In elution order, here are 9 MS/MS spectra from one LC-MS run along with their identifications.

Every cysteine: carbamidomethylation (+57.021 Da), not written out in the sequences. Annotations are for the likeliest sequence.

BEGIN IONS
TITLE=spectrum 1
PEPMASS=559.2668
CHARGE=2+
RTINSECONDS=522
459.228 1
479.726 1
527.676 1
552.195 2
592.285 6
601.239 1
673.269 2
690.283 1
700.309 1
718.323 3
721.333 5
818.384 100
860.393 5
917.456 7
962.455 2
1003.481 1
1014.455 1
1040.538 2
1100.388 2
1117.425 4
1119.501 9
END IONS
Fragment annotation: y9 2+ at 459.228; y6 at 592.285; internal PESTGE at 601.239; y7 at 721.333; y8 at 818.384; y9 at 917.456
Match: EAVPESTGEAK
ID confidence: 90%
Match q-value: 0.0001

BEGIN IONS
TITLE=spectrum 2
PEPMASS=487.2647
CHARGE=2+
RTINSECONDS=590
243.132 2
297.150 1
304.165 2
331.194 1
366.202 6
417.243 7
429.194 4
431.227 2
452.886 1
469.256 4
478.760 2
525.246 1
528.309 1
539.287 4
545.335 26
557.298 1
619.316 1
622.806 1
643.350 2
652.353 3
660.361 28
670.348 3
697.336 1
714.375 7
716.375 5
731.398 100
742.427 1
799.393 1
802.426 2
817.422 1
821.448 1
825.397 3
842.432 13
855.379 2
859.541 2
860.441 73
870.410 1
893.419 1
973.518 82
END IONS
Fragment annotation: b2 at 243.132; y6 2+ at 366.202; y3 at 417.243; b4 at 429.194; y4-NH3 at 528.309; y4 at 545.335; y5 at 660.361; y6-NH3 at 714.375; y6 at 731.398; y7-H2O at 842.432; y7 at 860.441; p at 973.518
Match: LEADKLER
ID confidence: 99%
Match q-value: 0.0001

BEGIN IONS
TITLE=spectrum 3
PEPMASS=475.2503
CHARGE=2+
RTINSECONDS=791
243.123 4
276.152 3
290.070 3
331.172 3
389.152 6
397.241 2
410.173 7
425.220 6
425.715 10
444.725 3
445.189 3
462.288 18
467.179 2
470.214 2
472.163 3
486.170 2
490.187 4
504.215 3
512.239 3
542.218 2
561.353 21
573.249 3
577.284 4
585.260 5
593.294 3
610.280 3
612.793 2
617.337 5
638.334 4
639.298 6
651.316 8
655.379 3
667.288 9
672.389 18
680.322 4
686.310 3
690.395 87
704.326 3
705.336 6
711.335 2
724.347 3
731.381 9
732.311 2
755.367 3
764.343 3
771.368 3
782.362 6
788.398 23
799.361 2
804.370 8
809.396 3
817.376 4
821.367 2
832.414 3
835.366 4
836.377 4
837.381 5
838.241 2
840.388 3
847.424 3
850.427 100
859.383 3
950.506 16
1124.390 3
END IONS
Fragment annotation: b3 at 389.152; y7 2+ at 425.715; y4 at 462.288; y5 at 561.353; y6-H2O at 672.389; y6 at 690.395; y7-H2O at 832.414; y7 at 850.427
Match: VCEVTLTK
ID confidence: 99%
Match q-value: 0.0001

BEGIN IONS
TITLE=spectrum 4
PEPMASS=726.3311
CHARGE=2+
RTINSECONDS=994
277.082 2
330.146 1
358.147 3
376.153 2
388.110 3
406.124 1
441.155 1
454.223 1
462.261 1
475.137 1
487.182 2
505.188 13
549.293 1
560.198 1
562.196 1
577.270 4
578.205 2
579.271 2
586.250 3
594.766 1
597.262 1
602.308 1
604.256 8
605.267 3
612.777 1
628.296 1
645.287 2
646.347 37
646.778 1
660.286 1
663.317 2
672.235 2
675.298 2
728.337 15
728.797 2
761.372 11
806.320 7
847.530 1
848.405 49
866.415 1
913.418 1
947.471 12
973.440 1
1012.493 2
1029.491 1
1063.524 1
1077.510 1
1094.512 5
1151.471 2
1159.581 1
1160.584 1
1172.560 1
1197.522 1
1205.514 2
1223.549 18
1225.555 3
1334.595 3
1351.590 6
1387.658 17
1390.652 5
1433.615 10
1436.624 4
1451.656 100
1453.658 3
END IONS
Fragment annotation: internal EM(+15.99) at 277.082; internal EM(+15.99)V at 376.153; internal EEM(+15.99) at 406.124; y4 at 462.261; b4-H2O at 487.182; b4 at 505.188; y5 at 549.293; b5-H2O at 586.250; b5 at 604.256; y6 at 646.347; y7 at 761.372; b7 at 806.320; y8 at 848.405; y9 at 947.471; y10 at 1094.512; y11 at 1223.549; y12-H2O at 1334.595; p at 1451.656
Match: VEEM(+15.99)VSDPSSSLR
ID confidence: 99%
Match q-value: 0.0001

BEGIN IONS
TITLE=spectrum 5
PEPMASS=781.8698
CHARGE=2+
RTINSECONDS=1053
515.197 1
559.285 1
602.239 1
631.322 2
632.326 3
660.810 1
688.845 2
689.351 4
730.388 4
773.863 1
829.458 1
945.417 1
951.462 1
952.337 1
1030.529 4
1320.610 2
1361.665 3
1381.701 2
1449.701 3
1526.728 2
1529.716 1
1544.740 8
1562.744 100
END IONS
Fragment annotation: b6-H2O at 515.197; y10 2+ at 559.285; b7-H2O at 602.239; y5 at 631.322; y6 at 730.388; y7 at 829.458; y9 at 1030.529; y14 at 1449.701; p at 1562.744
Match: (+42.01)-ASGSTSSNVVGVHYR
ID confidence: 90%
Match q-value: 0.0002

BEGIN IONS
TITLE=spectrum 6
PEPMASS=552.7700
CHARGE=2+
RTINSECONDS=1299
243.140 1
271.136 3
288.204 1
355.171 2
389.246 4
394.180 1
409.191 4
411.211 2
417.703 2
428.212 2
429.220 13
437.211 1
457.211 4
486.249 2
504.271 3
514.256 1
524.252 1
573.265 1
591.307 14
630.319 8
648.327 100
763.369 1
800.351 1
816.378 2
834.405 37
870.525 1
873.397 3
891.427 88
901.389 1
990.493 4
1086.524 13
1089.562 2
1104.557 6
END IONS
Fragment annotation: b4 at 271.136; y2 at 288.204; y3 at 389.246; y7-NH3 2+ at 409.191; y7 2+ at 417.703; a5 at 429.220; y8-H2O 2+ at 437.211; b5 at 457.211; y4 at 504.271; y10 2+ at 524.252; y5 at 591.307; y6-H2O at 630.319; y6 at 648.327; y7-H2O at 816.378; y7 at 834.405; y8 at 891.427; y9 at 990.493
Match: GGVGWGSDTLR
ID confidence: 99%
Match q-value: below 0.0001

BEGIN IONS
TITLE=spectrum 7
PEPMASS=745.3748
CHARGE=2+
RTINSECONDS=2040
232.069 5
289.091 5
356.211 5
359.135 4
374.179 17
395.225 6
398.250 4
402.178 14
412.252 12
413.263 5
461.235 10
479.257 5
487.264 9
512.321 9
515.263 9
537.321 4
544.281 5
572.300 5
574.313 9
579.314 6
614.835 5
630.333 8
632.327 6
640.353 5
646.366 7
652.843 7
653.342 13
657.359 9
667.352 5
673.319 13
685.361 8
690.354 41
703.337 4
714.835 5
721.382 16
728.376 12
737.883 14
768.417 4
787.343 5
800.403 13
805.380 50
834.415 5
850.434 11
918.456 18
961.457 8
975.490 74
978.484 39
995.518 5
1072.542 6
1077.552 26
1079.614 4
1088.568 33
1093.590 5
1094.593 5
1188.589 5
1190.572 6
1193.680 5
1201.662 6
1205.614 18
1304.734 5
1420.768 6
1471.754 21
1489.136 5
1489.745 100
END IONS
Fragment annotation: b3 at 289.091; b4 at 402.178; y4 at 479.257; a5 at 487.264; b5 at 515.263; b7-H2O at 667.352; y6-NH3 at 673.319; b7 at 685.361; y6 at 690.354; b8 at 800.403; y7 at 805.380; y8 at 918.456; y9 at 975.490; y10 at 1088.568; y11 at 1201.662; p at 1489.745
Match: ACGLLGIDPNNFAK
ID confidence: 99%
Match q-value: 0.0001
Probably mixed in: ALVQVQEFLEANK, 2+, precursor 744.90. Ions: b4 at 412.252; y4 at 461.235; y5 at 574.313; y6 at 721.382; b7 at 768.417; y8 at 978.484; y9 at 1077.552; y10 at 1205.614

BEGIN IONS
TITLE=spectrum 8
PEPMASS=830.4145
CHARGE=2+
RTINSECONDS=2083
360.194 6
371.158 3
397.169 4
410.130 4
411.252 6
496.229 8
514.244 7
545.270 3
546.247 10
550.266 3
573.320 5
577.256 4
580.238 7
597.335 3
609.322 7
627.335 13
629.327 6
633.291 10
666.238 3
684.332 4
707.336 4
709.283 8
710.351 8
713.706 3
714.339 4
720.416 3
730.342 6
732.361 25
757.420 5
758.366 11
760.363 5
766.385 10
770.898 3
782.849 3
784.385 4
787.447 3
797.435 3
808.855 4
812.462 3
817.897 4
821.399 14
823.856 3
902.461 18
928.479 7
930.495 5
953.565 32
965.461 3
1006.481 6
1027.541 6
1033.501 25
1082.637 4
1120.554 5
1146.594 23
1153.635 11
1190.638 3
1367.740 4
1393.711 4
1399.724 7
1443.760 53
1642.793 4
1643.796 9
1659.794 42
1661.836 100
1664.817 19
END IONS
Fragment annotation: y3 at 360.194; b4-H2O at 397.169; b5-H2O at 496.229; b5 at 514.244; b6-H2O at 609.322; b6 at 627.335; y6 at 633.291; y7-H2O at 714.339; y7 at 732.361; b7 at 758.366; y15-H2O 2+ at 770.898; p-H2O 2+ at 821.399; y9 at 902.461; b9 at 928.479; b10 at 1027.541; y10 at 1033.501; y11 at 1146.594; y14 at 1443.760
Match: TDPTVIMAVVSADGQR
ID confidence: 90%
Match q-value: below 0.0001

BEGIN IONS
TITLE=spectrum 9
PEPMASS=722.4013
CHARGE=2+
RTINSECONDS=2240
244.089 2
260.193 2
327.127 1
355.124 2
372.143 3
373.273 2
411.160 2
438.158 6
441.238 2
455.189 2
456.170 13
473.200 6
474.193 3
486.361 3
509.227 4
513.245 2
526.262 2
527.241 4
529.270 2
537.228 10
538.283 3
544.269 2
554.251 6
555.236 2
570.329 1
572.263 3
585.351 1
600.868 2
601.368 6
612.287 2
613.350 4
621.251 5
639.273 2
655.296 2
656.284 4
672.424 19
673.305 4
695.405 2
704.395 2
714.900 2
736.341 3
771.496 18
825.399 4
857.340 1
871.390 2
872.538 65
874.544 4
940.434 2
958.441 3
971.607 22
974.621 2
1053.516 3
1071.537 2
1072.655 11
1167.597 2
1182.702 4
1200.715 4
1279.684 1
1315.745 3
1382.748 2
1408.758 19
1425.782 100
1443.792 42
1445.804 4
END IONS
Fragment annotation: b2 at 244.089; y2 at 260.193; b3-NH3 at 355.124; b3 at 372.143; y3 at 373.273; b4-H2O at 455.189; b4-NH3 at 456.170; b4 at 473.200; y4 at 486.361; a5 at 544.269; b5-H2O at 554.251; b5-NH3 at 555.236; b5 at 572.263; y11 2+ at 600.868; b6-H2O at 655.296; b6-NH3 at 656.284; y6 at 672.424; b6 at 673.305; y7 at 771.496; b8-H2O at 825.399; y8 at 872.538; b9-H2O at 940.434; b9 at 958.441; y9 at 971.607; b10-H2O at 1053.516; b10 at 1071.537; y10 at 1072.655; b11-NH3 at 1167.597; y11-H2O at 1182.702; y11 at 1200.715; b12-H2O at 1279.684; y12 at 1315.745; p at 1443.792
Match: QDQTVTVADLLLK
ID confidence: 99%
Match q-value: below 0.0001

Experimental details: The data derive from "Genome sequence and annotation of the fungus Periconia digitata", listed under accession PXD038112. Sampled organism(s): Periconia digitata. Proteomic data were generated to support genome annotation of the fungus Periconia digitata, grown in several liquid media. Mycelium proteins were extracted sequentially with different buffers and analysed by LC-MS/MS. Sample details: strain: Y3 (CNCM I-4278); material: mycelium. Peptides were generated by digestion with trypsin. The spectra were recorded on timsTOF Pro.